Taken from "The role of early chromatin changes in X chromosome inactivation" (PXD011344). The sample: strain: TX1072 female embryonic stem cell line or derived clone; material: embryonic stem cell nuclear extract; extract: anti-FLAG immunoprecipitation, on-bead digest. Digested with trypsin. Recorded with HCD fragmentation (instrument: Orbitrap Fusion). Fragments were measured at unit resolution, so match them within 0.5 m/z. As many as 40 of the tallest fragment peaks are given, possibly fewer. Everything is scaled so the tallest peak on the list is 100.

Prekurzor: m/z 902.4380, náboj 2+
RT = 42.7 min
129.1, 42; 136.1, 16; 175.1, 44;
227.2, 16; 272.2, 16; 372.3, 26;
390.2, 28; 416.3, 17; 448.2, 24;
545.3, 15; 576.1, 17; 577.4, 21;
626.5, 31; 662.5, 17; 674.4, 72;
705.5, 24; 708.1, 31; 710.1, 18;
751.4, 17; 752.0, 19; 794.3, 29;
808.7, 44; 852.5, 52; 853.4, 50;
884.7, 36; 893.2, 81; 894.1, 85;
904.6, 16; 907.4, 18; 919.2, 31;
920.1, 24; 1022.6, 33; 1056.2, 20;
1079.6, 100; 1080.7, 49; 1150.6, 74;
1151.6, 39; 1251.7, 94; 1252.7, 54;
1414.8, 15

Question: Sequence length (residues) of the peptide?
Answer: Its length is 16 residues.

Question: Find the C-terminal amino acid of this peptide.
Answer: R = arginine.

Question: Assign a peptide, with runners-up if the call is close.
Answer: TSNSYTAGGLFKESWR (confidence 0.99)

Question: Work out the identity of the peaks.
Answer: imm. Y at 136.1; y1 at 175.1; b4-18 at 372.3; b4 at 390.2; y3 at 448.2; y10^2 at 576.1; y4 at 577.4; y11^2 at 626.5; y5 at 705.5; y12^2 at 708.1; y13^2 at 751.4; y14^2 at 808.7; y6 at 852.5; prec-18^2 at 893.2; y8 at 1022.6; y9 at 1079.6; y9 isotope at 1080.7; y10 at 1150.6; y10 isotope at 1151.6; y11 at 1251.7; y11 isotope at 1252.7; y12 at 1414.8